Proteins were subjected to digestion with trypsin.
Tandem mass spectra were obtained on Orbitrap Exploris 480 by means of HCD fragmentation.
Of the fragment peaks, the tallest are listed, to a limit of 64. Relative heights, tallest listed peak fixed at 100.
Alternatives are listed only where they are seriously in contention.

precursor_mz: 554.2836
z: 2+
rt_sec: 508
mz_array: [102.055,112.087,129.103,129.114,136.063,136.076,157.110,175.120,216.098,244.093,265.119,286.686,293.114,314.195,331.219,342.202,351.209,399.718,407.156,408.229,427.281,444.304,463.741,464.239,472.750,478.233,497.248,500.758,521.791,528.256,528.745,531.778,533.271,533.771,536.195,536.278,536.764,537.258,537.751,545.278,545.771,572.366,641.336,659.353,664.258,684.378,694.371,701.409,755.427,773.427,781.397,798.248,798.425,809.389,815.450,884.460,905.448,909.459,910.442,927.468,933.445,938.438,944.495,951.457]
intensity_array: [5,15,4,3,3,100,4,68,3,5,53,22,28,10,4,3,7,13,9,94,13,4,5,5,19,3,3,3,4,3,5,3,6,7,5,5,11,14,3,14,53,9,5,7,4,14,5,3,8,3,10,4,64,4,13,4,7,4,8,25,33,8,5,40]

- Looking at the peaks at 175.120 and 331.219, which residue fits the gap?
  That is a gap of 156.099, so it matches arginine (R) (residue mass 156.101).

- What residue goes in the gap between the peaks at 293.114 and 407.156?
  The two peaks differ by 114.042; this matches asparagine (N), residue mass 114.043.

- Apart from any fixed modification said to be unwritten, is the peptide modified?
  None to report.

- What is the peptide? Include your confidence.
  YENEQIRR
Reliability: 0.99

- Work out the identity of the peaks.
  [(102.055, "Imm-E"), (112.087, "Imm-R-NH3"), (129.114, "Imm-R"), (136.076, "Imm-Y"), (157.110, "y1-H2O+"), (175.120, "y1+"), (216.098, "int EN-CO"), (244.093, "int EN"), (265.119, "a2+"), (286.686, "y4++"), (293.114, "b2+"), (314.195, "y2-NH3+"), (331.219, "y2+"), (342.202, "y5-H2O++"), (351.209, "y5++"), (399.718, "y6-NH3++"), (407.156, "b3+"), (408.229, "y6++"), (427.281, "y3-NH3+"), (444.304, "y3+"), (463.741, "y7-H2O++"), (464.239, "y7-NH3++"), (472.750, "y7++"), (536.195, "b4+"), (545.278, "parent-H2O++"), (545.771, "parent-NH3++"), (572.366, "y4+"), (664.258, "b5+"), (684.378, "y5-NH3+"), (701.409, "y5+"), (798.425, "y6-NH3+"), (815.450, "y6+"), (905.448, "a7+"), (927.468, "y7-NH3+"), (933.445, "b7+"), (944.495, "y7+")]

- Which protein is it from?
  Large ribosomal subunit protein uL6 (rplF, A0A1M6G997, Desulfofundulus thermosubterraneus), residues 165 to 172.